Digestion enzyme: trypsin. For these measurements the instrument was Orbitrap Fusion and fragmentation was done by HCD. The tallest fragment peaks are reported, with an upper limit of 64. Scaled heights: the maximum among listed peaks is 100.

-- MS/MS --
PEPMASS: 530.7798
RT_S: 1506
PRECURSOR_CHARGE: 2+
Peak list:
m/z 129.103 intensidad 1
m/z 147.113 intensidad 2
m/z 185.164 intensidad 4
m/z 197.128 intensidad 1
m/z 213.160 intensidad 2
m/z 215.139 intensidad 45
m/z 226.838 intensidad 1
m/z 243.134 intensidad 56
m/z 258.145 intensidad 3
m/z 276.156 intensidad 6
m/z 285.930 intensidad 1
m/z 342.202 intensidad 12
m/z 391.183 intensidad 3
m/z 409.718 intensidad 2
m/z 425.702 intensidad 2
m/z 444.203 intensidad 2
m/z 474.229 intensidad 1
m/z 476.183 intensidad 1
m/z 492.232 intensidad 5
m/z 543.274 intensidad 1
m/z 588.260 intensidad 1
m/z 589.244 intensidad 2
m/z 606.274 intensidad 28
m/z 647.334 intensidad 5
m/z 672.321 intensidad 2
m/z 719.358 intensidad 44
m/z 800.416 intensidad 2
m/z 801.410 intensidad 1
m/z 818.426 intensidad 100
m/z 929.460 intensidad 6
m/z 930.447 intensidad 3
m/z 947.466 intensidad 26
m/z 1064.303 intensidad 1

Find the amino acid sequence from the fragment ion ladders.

With m/z 530.7798 and charge 2+, the precursor has a neutral mass of 1059.545 Da.

y ladder (C-terminus first), start = water + proton (19.018):
y1 147.113: +128.095 = K
y2 276.156: +129.043 = E
y3 391.183: +115.027 = D
y4 492.232: +101.049 = T
y5 606.274: +114.042 = N
y6 719.358: +113.084 = L/I
y7 818.426: +99.068 = V
y8 947.466: +129.040 = E
Going from the last y ion to the whole peptide (MH+): 113.09 = L/I

b ladder from the N-terminus, baseline proton = 1.007:
b2 243.134: +242.127 = a gap consistent with E + L/I, or K + N
b3 342.202: +99.068 = V

Calculated mass 1059.545 Da; matched peptide LEVINTDEK. Caveat: nothing in these steps tells L from I.

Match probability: 99%
Assignments: 129.10 (y1-H2O+), 147.11 (y1+), 185.16 (int(VI-CO)), 213.16 (int(VI)), 215.14 (a2+), 243.13 (b2+), 258.15 (y2-H2O+), 276.16 (y2+), 342.20 (b3+), 391.18 (y3+), 409.72 (y7++), 492.23 (y4+), 588.26 (y5-H2O+), 589.24 (y5-NH3+), 606.27 (y5+), 719.36 (y6+), 800.42 (y7-H2O+), 818.43 (y7+), 929.46 (y8-H2O+), 930.45 (y8-NH3+), 947.47 (y8+)